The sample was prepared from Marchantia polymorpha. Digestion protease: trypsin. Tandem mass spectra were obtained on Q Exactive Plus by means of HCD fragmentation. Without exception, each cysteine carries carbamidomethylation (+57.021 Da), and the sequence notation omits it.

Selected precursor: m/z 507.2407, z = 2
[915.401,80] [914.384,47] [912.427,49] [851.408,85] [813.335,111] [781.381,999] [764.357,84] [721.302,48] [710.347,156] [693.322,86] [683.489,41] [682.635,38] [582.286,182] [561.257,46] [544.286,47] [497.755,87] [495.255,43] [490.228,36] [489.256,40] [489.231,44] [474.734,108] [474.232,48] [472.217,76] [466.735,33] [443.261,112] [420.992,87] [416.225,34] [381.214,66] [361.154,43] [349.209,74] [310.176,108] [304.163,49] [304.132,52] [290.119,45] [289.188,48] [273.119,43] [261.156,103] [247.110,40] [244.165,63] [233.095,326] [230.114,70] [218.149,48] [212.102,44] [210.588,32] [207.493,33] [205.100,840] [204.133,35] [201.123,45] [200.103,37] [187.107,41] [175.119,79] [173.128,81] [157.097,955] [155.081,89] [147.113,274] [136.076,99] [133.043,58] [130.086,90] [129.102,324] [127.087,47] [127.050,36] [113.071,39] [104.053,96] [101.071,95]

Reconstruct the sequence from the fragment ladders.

With m/z 507.2407 and charge 2+, the precursor has a neutral mass of 1012.467 Da.

y-ion ladder, read starting at the C-terminus, from H2O plus a proton (19.018):
y1 147.113: +128.095 = K
y2 310.176: +163.063 = Y
y3 381.214: +71.038 = A
y4 495.255: +114.041 = N
y5 582.286: +87.031 = S
y6 710.347: +128.061 = Q
y7 781.381: +71.034 = A
y8 912.427: +131.046 = M
From the final y ion to the whole peptide (MH+): 101.05 = T

Reading from the N-terminal end, the b series starts at a proton (1.007):
b2 233.095: +232.088 = possibly M + T (order not shown)
b3 304.132: +71.037 = A

The matched peptide is TMAQSNAYK, calculated mass 1012.465 Da.

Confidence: 99%
Matched peaks:
m/z 147.113: y_1
m/z 310.176: y_2
m/z 381.214: y_3
m/z 495.255: y_4
m/z 582.286: y_5
m/z 710.347: y_6
m/z 781.381: y_7
m/z 912.427: y_8
m/z 233.095: b_2
m/z 304.132: b_3
m/z 129.102: y_1-H2O
m/z 130.086: y_1-NH3
m/z 693.322: y_6-NH3
m/z 764.357: y_7-NH3
m/z 205.100: a_2
m/z 200.103: int. AQ
m/z 273.119: int. SNA
m/z 101.071: imm(Q)
m/z 104.053: imm(M)
m/z 136.076: imm(Y)